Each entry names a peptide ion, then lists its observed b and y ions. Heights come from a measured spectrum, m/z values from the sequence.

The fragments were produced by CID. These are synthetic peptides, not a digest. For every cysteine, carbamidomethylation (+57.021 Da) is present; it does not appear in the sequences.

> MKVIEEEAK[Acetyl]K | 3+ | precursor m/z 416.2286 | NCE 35
147.113   12 "y(1)";
194.631   3 "y(3)(2+)";
259.153   9 "y(4)(2+)";
260.143   10 "b(2)";
301.173   24 "b(5)(2+)";
317.218   44 "y(2)";
323.674   10 "y(5)(2+)";
359.211   9 "b(3)";
365.694   37 "b(6)(2+)";
388.255   91 "y(3)";
430.215   17 "b(7)(2+)";
444.737   8 "y(7)(2+)";
465.734   5 "b(8)(2+)";
472.295   16 "b(4)";
494.271   17 "y(8)(2+)";
517.298   63 "y(4)";
550.786   8 "b(9)(2+)";
558.319   100 "y(9)(2+)";
601.338   26 "b(5)";
646.341   45 "y(5)";
730.380   10 "b(6)";
775.383   5 "y(6)";
859.423   1 "b(7)"

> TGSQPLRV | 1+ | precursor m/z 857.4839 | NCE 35
274.187   2 "y(2)";
374.167   6 "b(4)";
471.220   2 "b(5)";
484.324   36 "y(4)";
584.304   9 "b(6)";
612.383   16 "y(5)";
699.415   9 "y(6)";
740.405   100 "b(7)";
756.436   11 "y(7)"

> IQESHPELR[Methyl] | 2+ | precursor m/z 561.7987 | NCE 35
189.135   16 "y(1)";
242.150   20 "b(2)";
264.661   2 "y(4)(2+)";
302.219   38 "y(2)";
333.190   1 "y(5)(2+)";
346.672   2 "b(6)(2+)";
371.193   12 "b(3)";
376.706   5 "y(6)(2+)";
411.193   12 "b(7)(2+)";
431.261   17 "y(3)";
441.227   18 "y(7)(2+)";
458.225   7 "b(4)";
467.735   3 "b(8)(2+)";
505.257   26 "y(8)(2+)";
528.314   100 "y(4)";
595.283   35 "b(5)";
665.373   28 "y(5)";
692.336   2 "b(6)";
752.405   44 "y(6)";
821.379   36 "b(7)";
881.448   86 "y(7)";
934.463   8 "b(8)";
1009.506   2 "y(8)"

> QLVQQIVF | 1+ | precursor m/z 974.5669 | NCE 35
341.218   6 "b(3)";
469.277   16 "b(4)";
506.297   2 "y(4)";
597.336   12 "b(5)";
634.356   8 "y(5)";
710.420   64 "b(6)";
733.424   4 "y(6)";
809.488   100 "b(7)"

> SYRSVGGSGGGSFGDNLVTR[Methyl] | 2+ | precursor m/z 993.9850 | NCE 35
389.251   1 "y(3)";
407.204   6 "b(3)";
483.225   2 "b(11)(2+)";
494.236   4 "b(4)";
502.335   2 "y(4)";
593.304   6 "b(5)";
600.276   2 "b(13)(2+)";
616.378   86 "y(5)";
650.326   3 "b(6)";
669.326   1 "y(14)(2+)";
686.300   1 "b(15)(2+)";
707.347   3 "b(7)";
731.405   3 "y(6)";
743.321   4 "b(16)(2+)";
788.426   7 "y(7)";
790.887   2 "y(17)(2+)";
794.379   4 "b(8)";
799.863   6 "b(17)(2+)";
849.398   2 "b(18)(2+)";
851.401   4 "b(9)";
868.937   7 "y(18)(2+)";
908.422   4 "b(10)";
935.495   6 "y(8)";
950.469   5 "y(19)(2+)";
965.444   8 "b(11)";
1022.527   3 "y(9)";
1052.476   4 "b(12)";
1079.548   5 "y(10)";
1136.569   4 "y(11)";
1193.591   10 "y(12)";
1199.544   5 "b(13)";
1256.565   4 "b(14)";
1280.623   4 "y(13)";
1337.644   6 "y(14)";
1371.592   100 "b(15)";
1394.666   16 "y(15)";
1485.635   2 "b(16)";
1493.734   6 "y(16)";
1580.766   12 "y(17)";
1598.719   3 "b(17)";
1697.788   6 "b(18)";
1798.835   8 "b(19)"

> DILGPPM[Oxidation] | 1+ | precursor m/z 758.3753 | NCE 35
263.106   17 "y(2)";
342.202   2 "b(3)";
360.159   100 "y(3)";
399.224   1 "b(4)";
417.180   93 "y(4)";
496.277   5 "b(5)";
530.264   46 "y(5)";
593.329   5 "b(6)";
643.348   2 "y(6)"

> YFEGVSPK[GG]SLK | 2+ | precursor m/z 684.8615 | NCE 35
260.197   2 "y(2)";
311.139   18 "b(2)";
343.713   3 "y(5)(2+)";
347.229   8 "y(3)";
387.229   4 "y(6)(2+)";
440.182   13 "b(3)";
465.274   1 "y(8)(2+)";
497.203   5 "b(4)";
511.751   3 "b(8)(2+)";
529.796   13 "y(9)(2+)";
555.267   3 "b(9)(2+)";
589.367   8 "y(4)";
596.271   17 "b(5)";
603.330   14 "y(10)(2+)";
611.809   3 "b(10)(2+)";
773.452   100 "y(6)";
780.356   2 "b(7)";
872.520   12 "y(7)";
929.541   49 "y(8)";
1022.494   7 "b(8)";
1058.584   34 "y(9)";
1109.526   3 "b(9)";
1205.652   2 "y(10)";
1222.610   6 "b(10)"

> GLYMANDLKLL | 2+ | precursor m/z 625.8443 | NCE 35
245.186   27 "y(2)";
334.176   12 "b(3)";
373.281   23 "y(3)";
459.260   3 "y(8)(2+)";
465.217   7 "b(4)";
486.365   9 "y(4)";
503.755   23 "b(9)(2+)";
536.254   25 "b(5)";
540.792   28 "y(9)(2+)";
560.297   75 "b(10)(2+)";
597.334   10 "y(10)(2+)";
601.392   9 "y(5)";
650.297   5 "b(6)";
715.435   22 "y(6)";
765.324   7 "b(7)";
786.472   27 "y(7)";
878.408   30 "b(8)";
917.512   18 "y(8)";
1006.503   100 "b(9)";
1080.576   6 "y(9)";
1119.587   54 "b(10)"

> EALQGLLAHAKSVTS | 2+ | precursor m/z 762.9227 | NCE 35
314.171   11 "b(3)";
365.198   2 "y(7)(2+)";
393.198   5 "y(4)";
442.230   7 "b(4)";
457.259   3 "y(9)(2+)";
499.251   6 "b(5)";
502.780   3 "b(10)(2+)";
513.801   2 "y(10)(2+)";
521.293   31 "y(5)";
542.311   6 "y(11)(2+)";
566.827   19 "b(11)(2+)";
592.330   51 "y(6)";
606.341   14 "y(12)(2+)";
610.343   59 "b(12)(2+)";
612.335   17 "b(6)";
659.878   100 "b(13)(2+)";
662.883   33 "y(13)(2+)";
698.401   11 "y(14)(2+)";
710.401   99 "b(14)(2+)";
725.419   18 "b(7)";
729.389   58 "y(7)";
796.456   14 "b(8)";
800.426   53 "y(8)";
913.510   44 "y(9)";
933.515   33 "b(9)";
1004.552   39 "b(10)";
1026.594   9 "y(10)";
1083.616   42 "y(11)";
1132.647   36 "b(11)";
1211.674   7 "y(12)";
1219.679   5 "b(12)";
1318.748   12 "b(13)";
1324.758   2 "y(13)"

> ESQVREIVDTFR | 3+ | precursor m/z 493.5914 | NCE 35
175.119   1 "y(1)";
217.082   1 "b(2)";
269.635   5 "y(4)(2+)";
319.169   24 "y(5)(2+)";
322.187   5 "y(2)";
375.711   4 "y(6)(2+)";
421.722   11 "b(7)(2+)";
423.235   13 "y(3)";
440.232   1 "y(7)(2+)";
444.209   1 "b(4)";
471.256   12 "b(8)(2+)";
518.283   57 "y(8)(2+)";
528.770   5 "b(9)(2+)";
538.262   100 "y(4)";
567.817   11 "y(9)(2+)";
600.310   2 "b(5)";
631.846   8 "y(10)(2+)";
637.330   96 "y(5)";
652.828   2 "b(11)(2+)";
675.362   2 "y(11)(2+)";
729.353   1 "b(6)";
750.414   4 "y(6)";
842.437   5 "b(7)";
941.505   3 "b(8)"

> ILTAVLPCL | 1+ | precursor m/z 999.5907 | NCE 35
292.133   2 "y(2)";
389.185   65 "y(3)";
399.260   4 "b(4)";
498.329   41 "b(5)";
502.269   30 "y(4)";
601.338   3 "y(5)";
611.413   100 "b(6)";
672.375   2 "y(6)";
708.465   4 "b(7)";
773.423   6 "y(7)";
868.496   10 "b(8)"

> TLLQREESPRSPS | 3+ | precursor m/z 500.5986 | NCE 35
215.139   13 "b(2)";
272.148   2 "y(5)(2+)";
315.664   1 "y(6)(2+)";
328.223   2 "b(3)";
371.216   2 "b(6)(2+)";
435.738   6 "b(7)(2+)";
456.282   4 "b(4)";
479.254   8 "b(8)(2+)";
522.757   3 "y(9)(2+)";
543.289   9 "y(5)";
586.786   16 "y(10)(2+)";
630.321   5 "y(6)";
643.328   100 "y(11)(2+)";
649.347   2 "b(11)(2+)";
697.873   9 "b(12)(2+)";
699.870   2 "y(12)(2+)";
759.363   1 "y(7)"